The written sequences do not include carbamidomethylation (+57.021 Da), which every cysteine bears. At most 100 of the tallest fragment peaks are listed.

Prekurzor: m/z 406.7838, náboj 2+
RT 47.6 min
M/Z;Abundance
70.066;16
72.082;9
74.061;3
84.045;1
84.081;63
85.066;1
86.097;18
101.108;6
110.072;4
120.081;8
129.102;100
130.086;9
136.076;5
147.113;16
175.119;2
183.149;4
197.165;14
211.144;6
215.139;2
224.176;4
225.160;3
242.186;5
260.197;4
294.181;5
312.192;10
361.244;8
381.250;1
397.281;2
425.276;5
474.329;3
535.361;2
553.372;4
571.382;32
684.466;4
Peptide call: KLPIITK 80% / KLPITIK 20%
Two adjacent residues could be the other way round.
Neutral mass: 811.553 Da
What each peak is (best match):
147.113	y1
361.244	y3
474.329	y4
571.382	y5
684.466	y6
242.186	b2
129.102	y1-H2O
130.086	y1-NH3
553.372	y5-H2O
224.176	b2-H2O
225.160	b2-NH3
101.108	a1
425.276	internal PIIT
70.066	imm(P)
74.061	imm(T)
84.081	imm(K-NH3)
86.097	imm(L/I)

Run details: The enzyme used for digestion was trypsin. Instrument used: Q Exactive.